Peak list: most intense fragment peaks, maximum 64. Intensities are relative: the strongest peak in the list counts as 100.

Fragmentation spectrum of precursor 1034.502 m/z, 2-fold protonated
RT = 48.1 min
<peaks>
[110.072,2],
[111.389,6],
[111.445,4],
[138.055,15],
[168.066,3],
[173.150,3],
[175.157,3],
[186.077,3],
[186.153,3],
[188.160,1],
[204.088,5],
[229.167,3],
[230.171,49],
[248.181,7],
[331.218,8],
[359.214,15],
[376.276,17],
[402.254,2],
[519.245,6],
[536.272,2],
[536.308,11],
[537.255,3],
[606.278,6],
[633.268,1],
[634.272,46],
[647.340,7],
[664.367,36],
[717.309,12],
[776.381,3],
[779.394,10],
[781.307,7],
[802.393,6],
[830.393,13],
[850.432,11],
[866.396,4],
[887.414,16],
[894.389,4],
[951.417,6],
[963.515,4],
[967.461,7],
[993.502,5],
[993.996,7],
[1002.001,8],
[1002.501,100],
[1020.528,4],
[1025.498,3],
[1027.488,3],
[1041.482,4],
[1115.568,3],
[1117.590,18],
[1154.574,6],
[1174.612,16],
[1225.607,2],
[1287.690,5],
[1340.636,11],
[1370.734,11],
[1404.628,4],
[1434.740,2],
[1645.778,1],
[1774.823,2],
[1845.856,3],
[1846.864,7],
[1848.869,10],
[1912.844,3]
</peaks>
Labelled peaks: y1 = 376.276, y2 = 536.308, y3 = 664.367, y4 = 779.394, y5 = 850.432, y6 = 963.515, y7 = 1020.528, y8 = 1117.590, y9 = 1174.612, y10 = 1287.690, y11 = 1434.740, b1 = 359.214, b2 = 519.245, b3 = 634.272, b4 = 781.307, b5 = 894.389, b6 = 951.417, b11 = 1404.628, y3-NH3 = 647.340, y11-CH4SO = 1370.734, b4-CH4SO = 717.309, b5-CH4SO = 830.393, b6-CH4SO = 887.414, b9-CH4SO = 1154.574, b10-CH4SO = 1225.607, b11-CH4SO = 1340.636, a1 = 331.218, a3 = 606.278, a5 = 866.396, precursor-CH4SO²⁺ = 1002.501, precursor-H2O²⁺ = 1025.498, tag ion = 230.171
Candidate: (+229.16)-EC(+57.02)DM(+15.99)LGPGLADQC(+57.02)K(+229.16)
Confidence: firm
Other candidates: none
Modifications: a TMT 6/10/11-plex tag on the N-terminus, carbamidomethylation on C2, oxidation on M4, carbamidomethylation on C13 and a TMT 6/10/11-plex tag on K14
Molecular formula: C79[13C]8H144N20[15N]2O29S3
Calculated monoisotopic mass: 2066.9841 Da
Organism: Oreochromis niloticus
Stretches of unproven order: none

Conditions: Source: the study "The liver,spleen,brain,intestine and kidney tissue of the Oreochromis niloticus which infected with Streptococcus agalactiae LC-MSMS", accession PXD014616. The sample under study is from Oreochromis niloticus niloticus. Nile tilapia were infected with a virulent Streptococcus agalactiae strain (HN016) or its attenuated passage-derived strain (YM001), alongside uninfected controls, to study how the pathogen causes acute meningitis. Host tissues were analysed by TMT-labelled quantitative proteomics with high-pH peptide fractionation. Tissue lysis in urea/SDS, reduction, alkylation, trypsin digestion, TMT labelling, pooling, high-pH reversed-phase fractionation, then nanoLC C18 with Q Exactive MS/MS (m/z 350-1300). Sample conditions: fraction: 5. Proteins were subjected to digestion with trypsin. Instrument and fragmentation method: Q Exactive, HCD.